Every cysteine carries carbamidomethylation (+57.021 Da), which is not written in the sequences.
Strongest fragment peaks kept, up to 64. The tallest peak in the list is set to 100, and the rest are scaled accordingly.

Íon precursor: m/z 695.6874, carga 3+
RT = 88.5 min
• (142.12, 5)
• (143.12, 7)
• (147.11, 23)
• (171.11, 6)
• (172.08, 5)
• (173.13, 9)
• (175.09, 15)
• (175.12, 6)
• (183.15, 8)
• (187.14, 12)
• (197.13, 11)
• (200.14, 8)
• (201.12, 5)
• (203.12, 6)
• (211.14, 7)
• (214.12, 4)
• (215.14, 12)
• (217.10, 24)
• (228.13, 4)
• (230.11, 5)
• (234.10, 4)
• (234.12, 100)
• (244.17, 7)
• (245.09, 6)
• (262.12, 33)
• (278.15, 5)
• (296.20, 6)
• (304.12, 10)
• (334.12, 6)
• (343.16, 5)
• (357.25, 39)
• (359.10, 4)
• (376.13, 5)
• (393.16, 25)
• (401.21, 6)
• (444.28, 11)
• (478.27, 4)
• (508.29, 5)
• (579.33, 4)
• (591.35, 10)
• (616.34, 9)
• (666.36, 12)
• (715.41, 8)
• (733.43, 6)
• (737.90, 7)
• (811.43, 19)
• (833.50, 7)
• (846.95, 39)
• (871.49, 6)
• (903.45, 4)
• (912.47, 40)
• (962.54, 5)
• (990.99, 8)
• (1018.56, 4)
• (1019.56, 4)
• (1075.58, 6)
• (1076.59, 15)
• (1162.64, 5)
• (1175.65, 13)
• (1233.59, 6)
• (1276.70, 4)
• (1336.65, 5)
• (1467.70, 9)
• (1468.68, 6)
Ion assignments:
mz,ion
147.11,y1 +K
357.25,y3 +PL
444.28,y4 +S
591.35,y5 +F
737.90,y12^2
811.43,y13^2 +F
846.95,y14^2 +A
912.47,y15^2 +M
262.12,b2 +NF
393.16,b3 +M
245.09,b2-NH3
376.13,b3-NH3
234.12,a2
183.15,internal PL-CO
200.14,internal QV-CO
211.14,internal PL
228.13,internal QV
Leading candidate: NFMAFQVLREEEFSPLK [0.99]
Elemental formula: C96H145N23O27S; Cleavages seen: 8 of 16; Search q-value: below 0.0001; From protein: UDP-N-acetylglucosamine pyrophosphorylase 1 like 1 (UAP1L1, A0AAA9SCQ9); Location: 394-410; Protein's organism: Bos taurus; Residues the ladder does not order: N1-F2, Q6-E12, P15-L16

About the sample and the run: In terms of species, the sample is from Bos taurus. The study asks how an enhanced plane of nutrition in early life affects the anterior pituitary proteome of heifer calves. Calves were fed a high or moderate plane of nutrition from 3 to 21 weeks of age. Anterior pituitary tissue was then harvested for label-free proteomics. enzyme=trypsin. Setup: Q Exactive HF, HCD.